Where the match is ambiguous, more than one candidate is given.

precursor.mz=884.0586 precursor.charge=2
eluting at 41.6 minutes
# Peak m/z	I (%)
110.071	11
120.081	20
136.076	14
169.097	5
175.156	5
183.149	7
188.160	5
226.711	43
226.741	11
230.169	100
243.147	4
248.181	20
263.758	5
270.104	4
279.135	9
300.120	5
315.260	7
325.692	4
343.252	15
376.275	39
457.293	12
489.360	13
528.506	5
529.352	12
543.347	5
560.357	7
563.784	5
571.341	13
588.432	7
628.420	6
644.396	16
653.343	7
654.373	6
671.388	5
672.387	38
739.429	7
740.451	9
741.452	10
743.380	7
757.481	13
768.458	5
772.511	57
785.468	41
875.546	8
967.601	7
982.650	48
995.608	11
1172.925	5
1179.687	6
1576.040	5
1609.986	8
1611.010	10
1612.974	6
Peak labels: [(230.17, "cleaved tag"), (772.51, "y(5)"), (982.65, "y(7)"), (785.47, "b(5)"), (376.28, "y(1)"), (672.39, "b(4)"), (644.40, "a(4)"), (343.25, "b(1)"), (489.36, "y(2)"), (571.34, "b(3)"), (757.48, "a(5)"), (457.29, "b(2)"), (995.61, "b(7)"), (875.55, "precursor-NH3(2+)"), (588.43, "y(3)"), (967.60, "a(7)"), (315.26, "a(1)"), (1179.69, "b(9)"), (654.37, "b(4)-H2O"), (543.35, "a(3)")]
Proposed peptides:
1. [TMT6plex]-INNTLPLPSVLK[TMT6plex] (secure)
PTMs: a TMT 6/10/11-plex tag on the N-terminus and a TMT 6/10/11-plex tag on K12
Monoisotopic mass: 1766.1072 Da
Precursor error: -2.5 ppm
Bond coverage: 9 of 11
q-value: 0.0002

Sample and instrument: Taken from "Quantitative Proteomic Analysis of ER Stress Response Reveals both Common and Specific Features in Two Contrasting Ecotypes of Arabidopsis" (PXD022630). This one is from Arabidopsis thaliana. The sample: material: whole seedlings. Proteins were cut into peptides with trypsin. MS/MS on Q Exactive, fragmentation by HCD.